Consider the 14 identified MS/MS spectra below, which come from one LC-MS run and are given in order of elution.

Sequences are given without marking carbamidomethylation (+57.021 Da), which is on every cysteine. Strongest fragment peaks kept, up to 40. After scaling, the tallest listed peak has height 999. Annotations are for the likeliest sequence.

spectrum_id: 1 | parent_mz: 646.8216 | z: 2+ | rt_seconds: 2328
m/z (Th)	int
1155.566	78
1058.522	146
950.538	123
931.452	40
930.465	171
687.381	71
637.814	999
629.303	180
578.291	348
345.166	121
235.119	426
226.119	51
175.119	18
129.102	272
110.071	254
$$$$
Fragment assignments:
110.071: immonium H
175.119: y1
226.119: internal PQ
235.119: b2
345.166: b3-18
578.291: y11^2
637.814: precursor-18^2
687.381: y7
930.465: y9
1058.522: y10
1155.566: y11
What it could be:
- HPQQDAGELAAR, good

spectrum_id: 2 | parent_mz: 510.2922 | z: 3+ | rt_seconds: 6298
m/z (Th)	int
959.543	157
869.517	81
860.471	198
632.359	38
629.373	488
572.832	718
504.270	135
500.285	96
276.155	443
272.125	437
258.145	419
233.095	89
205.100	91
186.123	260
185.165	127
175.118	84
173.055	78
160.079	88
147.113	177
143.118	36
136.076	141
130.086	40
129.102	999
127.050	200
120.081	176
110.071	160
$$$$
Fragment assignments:
129.102: y1-18
130.086: y1-17
147.113: y1
173.055: b2
186.123: internal GK
258.145: y2-18
272.125: b3
276.155: y2
504.270: y4
572.832: y10^2
629.373: y11^2
632.359: y5
860.471: y7
959.543: y8
What it could be:
- GDVIGKVEVKLDEK, firm

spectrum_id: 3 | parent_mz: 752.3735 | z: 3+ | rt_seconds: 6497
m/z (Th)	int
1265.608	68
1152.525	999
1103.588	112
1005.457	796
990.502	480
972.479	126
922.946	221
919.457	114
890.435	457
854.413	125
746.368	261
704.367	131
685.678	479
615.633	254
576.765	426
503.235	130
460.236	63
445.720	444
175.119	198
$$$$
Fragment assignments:
175.119: y1
445.720: y8^2
460.236: b9^2
704.367: y6
746.368: precursor-17^3
890.435: y8
919.457: b9
990.502: b10
1103.588: b11
What it could be:
- EAPLHASNVAIFNGETNKADR selected as M+1, good

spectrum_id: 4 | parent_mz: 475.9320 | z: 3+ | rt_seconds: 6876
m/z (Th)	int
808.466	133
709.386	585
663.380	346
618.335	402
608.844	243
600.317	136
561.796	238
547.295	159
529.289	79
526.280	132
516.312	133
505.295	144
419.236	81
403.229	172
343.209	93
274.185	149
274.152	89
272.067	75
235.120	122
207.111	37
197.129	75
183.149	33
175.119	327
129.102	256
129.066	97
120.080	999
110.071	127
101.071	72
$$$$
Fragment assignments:
101.071: immonium Q
110.071: immonium H
120.080: immonium F
129.102: y1-18
235.120: b2
274.152: b5^2
419.236: b4
505.295: y5
529.289: b5-18
547.295: b5
600.317: b6-18
618.335: b6
709.386: y7
808.466: y8
What it could be:
- HPAIQAVGFTGSLK, good

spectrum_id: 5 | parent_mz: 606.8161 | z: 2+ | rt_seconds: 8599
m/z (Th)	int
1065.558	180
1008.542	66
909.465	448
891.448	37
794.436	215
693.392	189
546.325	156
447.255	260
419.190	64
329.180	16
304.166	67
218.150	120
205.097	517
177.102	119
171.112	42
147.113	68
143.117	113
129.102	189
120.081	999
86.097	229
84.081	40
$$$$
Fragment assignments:
84.081: immonium K-17
120.081: immonium F
129.102: y1-18
147.113: y1
177.102: a2
205.097: b2
218.150: y2
304.166: b3
329.180: y3-17
419.190: b4
447.255: y4
546.325: y5
693.392: y6
794.436: y7
891.448: y8-18
909.465: y8
1008.542: y9
1065.558: y10
What it could be:
- FGVDTFVTQAK, firm

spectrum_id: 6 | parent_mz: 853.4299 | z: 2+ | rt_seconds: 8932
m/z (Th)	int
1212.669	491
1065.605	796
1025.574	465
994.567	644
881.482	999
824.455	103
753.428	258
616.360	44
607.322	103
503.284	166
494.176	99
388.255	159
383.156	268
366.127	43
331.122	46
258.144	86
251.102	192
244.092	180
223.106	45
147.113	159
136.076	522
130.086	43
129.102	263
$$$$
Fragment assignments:
129.102: y1-18
130.086: y1-17
136.076: immonium Y
147.113: y1
223.106: a2
244.092: internal DQ
251.102: b2
258.144: y2-17
331.122: internal SDQ
366.127: b3
388.255: y3
503.284: y4
616.360: y5
753.428: y6
824.455: y7
881.482: y8
994.567: y9
1065.605: y10
1212.669: y11
What it could be:
- YSDQFALGAHLDLQK, firm

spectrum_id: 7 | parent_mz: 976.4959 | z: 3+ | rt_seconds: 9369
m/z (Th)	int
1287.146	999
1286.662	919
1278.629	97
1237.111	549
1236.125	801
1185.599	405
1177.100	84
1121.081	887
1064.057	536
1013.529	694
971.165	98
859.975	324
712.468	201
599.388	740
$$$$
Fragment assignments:
599.388: y5
712.468: y6
859.975: y16^2
1013.529: y19^2
1064.057: y20^2
1121.081: y21^2
1177.100: y22-17^2
1185.599: y22^2
1236.125: y23^2
1286.662: y24^2
What it could be:
- GLGQTTENTGSYTTGSMQTATKLPLTLR, good

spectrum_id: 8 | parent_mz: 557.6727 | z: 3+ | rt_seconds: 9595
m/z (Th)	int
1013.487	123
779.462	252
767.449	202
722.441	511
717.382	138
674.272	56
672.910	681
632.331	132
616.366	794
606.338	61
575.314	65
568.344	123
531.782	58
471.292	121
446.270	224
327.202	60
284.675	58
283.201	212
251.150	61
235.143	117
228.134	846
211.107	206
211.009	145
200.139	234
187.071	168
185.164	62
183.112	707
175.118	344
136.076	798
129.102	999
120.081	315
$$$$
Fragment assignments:
175.118: y1
200.139: a2
211.107: b2-17
228.134: b2
251.150: internal LH
327.202: b3
616.366: y10^2
672.910: y11^2
722.441: y12^2
767.449: y6
779.462: y13^2
What it could be:
- LNVITLHLPPLRER, good

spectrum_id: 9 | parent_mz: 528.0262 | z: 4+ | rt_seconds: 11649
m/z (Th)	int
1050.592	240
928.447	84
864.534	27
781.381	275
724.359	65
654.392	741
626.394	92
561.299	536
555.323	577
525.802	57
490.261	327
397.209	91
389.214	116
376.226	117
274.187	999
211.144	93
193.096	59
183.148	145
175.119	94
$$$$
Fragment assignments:
175.119: y1
183.148: internal PL-28
211.144: internal PL
274.187: y2
376.226: b7^2
389.214: y3
397.209: internal AEVP
490.261: y4
525.802: b10^2
555.323: b5
561.299: y5
626.394: a6
654.392: b6
724.359: y6
781.381: y7
864.534: b8
928.447: y8
1050.592: b10
What it could be:
- VVRAEVPLGEMFGYATDVR, firm

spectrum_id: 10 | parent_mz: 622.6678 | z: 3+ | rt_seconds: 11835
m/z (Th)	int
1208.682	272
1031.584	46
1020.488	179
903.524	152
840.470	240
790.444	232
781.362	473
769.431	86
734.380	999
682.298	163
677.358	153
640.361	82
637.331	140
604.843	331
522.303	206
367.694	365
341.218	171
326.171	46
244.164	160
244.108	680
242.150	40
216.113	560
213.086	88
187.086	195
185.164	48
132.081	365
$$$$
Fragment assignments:
216.113: a2
244.108: b2
244.164: y2
604.843: y12^2
640.361: y13^2
769.431: y7
840.470: y8
1208.682: y12
What it could be:
- GWETIAPSAIAFGAHLPK, good
Probable co-eluting peptide: VLQLLELPYR/2 at m/z 622.37, with b3 341.218, y5 677.358, y6 790.444, y7 903.524, y8 1031.584

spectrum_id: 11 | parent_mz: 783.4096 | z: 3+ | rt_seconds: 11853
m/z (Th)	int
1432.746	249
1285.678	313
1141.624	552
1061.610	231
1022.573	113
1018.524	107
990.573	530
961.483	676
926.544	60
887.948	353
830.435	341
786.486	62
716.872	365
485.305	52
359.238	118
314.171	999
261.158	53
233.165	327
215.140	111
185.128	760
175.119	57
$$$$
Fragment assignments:
175.119: y1
185.128: b2
233.165: internal IF-28
261.158: internal IF
314.171: b3
359.238: y3
716.872: y13^2
830.435: y16^2
887.948: y17^2
961.483: y18^2
1141.624: y10
1285.678: y12
1432.746: y13
What it could be:
- LAEIFDGGIFGSPDAKEEIIAR, good

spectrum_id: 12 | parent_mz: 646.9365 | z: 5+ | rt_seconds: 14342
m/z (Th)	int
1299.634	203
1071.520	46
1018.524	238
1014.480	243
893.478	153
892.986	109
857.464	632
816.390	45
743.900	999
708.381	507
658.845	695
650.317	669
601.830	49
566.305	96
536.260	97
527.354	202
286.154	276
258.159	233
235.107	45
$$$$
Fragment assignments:
258.159: a2
286.154: b2
527.354: y5
536.260: b9^2
566.305: y10^2
601.830: y11^2
650.317: b11^2
658.845: y12^2
708.381: y13^2
743.900: y14^2
816.390: b15^2
857.464: y17^2
892.986: y18^2
1018.524: y9
1071.520: b9
1299.634: b11
What it could be:
- VWDQSGRELIDFAGGIAVNALGHCHPALVK, good

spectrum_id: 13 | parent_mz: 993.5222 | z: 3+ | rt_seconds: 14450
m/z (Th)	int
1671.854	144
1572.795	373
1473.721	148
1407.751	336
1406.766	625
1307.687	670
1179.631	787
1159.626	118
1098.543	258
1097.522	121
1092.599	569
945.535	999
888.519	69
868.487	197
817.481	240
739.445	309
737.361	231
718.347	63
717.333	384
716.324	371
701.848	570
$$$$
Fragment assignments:
701.848: b13^2
737.361: b14^2
739.445: b7
817.481: y7
868.487: b8
888.519: y8
945.535: y9
1092.599: y10
1159.626: b11
1179.631: y11
1307.687: y12
1406.766: y13
1473.721: b14
1572.795: b15
1671.854: b16
What it could be:
- AVRAELVESGFNEAVVQSFGATTDLLVR, good

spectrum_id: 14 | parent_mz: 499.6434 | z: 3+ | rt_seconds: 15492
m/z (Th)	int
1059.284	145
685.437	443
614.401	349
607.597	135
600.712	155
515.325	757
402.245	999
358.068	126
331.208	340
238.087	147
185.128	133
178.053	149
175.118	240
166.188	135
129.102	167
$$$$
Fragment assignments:
175.118: y1
185.128: b2
331.208: y3
402.245: y4
515.325: y5
614.401: y6
685.437: y7
What it could be:
- LAVAASVTVAVLAGVR, good

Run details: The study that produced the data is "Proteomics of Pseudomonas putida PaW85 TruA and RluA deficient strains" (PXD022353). organism=Pseudomonas putida KT2440. Sample conditions: strain: PaW85 (KT2440 isogenic); material: whole cells; genotype: rluA deletion; medium: M9 glucose + casamino acids; time: mid-log phase. Proteins were subjected to digestion with trypsin. Instrument used: LTQ Orbitrap XL.